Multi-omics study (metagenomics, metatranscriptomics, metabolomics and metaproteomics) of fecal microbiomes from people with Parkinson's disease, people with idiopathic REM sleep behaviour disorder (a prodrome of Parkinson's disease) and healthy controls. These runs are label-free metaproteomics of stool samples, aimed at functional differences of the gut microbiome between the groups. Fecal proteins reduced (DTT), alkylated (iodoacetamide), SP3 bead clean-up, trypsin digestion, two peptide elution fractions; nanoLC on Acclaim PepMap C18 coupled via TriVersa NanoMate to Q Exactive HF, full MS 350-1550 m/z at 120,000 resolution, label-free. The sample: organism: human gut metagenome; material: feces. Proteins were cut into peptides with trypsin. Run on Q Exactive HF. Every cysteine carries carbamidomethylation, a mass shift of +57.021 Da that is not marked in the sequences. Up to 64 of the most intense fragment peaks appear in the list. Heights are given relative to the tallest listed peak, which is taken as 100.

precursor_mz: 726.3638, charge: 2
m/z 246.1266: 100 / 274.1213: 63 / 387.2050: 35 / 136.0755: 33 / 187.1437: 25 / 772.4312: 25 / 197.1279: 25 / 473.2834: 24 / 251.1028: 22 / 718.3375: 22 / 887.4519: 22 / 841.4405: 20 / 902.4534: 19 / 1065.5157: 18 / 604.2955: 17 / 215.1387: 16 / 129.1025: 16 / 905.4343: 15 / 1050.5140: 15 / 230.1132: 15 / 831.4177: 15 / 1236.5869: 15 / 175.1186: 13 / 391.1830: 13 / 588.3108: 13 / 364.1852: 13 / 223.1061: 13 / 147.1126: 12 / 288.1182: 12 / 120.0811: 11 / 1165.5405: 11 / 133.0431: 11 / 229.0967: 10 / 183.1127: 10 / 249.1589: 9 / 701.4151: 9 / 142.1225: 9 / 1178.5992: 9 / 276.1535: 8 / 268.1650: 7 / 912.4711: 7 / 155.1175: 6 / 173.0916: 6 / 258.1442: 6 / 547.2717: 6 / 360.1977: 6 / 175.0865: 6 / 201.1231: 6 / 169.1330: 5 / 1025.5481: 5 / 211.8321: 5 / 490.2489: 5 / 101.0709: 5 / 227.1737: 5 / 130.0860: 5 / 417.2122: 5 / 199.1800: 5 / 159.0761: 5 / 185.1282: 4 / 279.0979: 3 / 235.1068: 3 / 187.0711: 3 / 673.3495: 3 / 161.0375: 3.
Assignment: CLLYAINGGVDEK [0.99]
Chemical formula: C63H102N16O21S
Monoisotopic mass: 1450.7126 Da
Mass error: +0.3 ppm
Bonds covered: 11 of 12
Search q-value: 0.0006
Stretches of unproven order: C1-L2
Interpreted peaks:
m/z 246.1266: 100 "a2" / 274.1213: 63 "b2" / 387.2050: 35 "b3" / 136.0755: 33 "immonium Y" / 187.1437: 25 "?" / 772.4312: 25 "?" / 197.1279: 25 "?" / 473.2834: 24 "?" / 251.1028: 22 "?" / 718.3375: 22 "y7" / 887.4519: 22 "b8-H2O" / 841.4405: 20 "?" / 902.4534: 19 "y9" / 1065.5157: 18 "y10" / 604.2955: 17 "y6" / 215.1387: 16 "?" / 129.1025: 16 "y1-H2O" / 905.4343: 15 "?" / 1050.5140: 15 "?" / 230.1132: 15 "?" / 831.4177: 15 "y8" / 1236.5869: 15 "?" / 175.1186: 13 "?" / 391.1830: 13 "y3" / 588.3108: 13 "?" / 364.1852: 13 "?" / 223.1061: 13 "?" / 147.1126: 12 "y1" / 288.1182: 12 "?" / 120.0811: 11 "?" / 1165.5405: 11 "?" / 133.0431: 11 "a1" / 229.0967: 10 "internal NGG" / 183.1127: 10 "?" / 249.1589: 9 "?" / 701.4151: 9 "?" / 142.1225: 9 "?" / 1178.5992: 9 "y11" / 276.1535: 8 "y2" / 268.1650: 7 "?" / 912.4711: 7 "?" / 155.1175: 6 "?" / 173.0916: 6 "?" / 258.1442: 6 "y2-H2O" / 547.2717: 6 "y5" / 360.1977: 6 "?" / 175.0865: 6 "?" / 201.1231: 6 "?" / 169.1330: 5 "?" / 1025.5481: 5 "?" / 211.8321: 5 "?" / 490.2489: 5 "y4" / 101.0709: 5 "?" / 227.1737: 5 "internal LL" / 130.0860: 5 "y1-NH3" / 417.2122: 5 "?" / 199.1800: 5 "internal LL-CO" / 159.0761: 5 "?" / 185.1282: 4 "internal AI" / 279.0979: 3 "?" / 235.1068: 3 "internal YA" / 187.0711: 3 "?" / 673.3495: 3 "?" / 161.0375: 3 "?".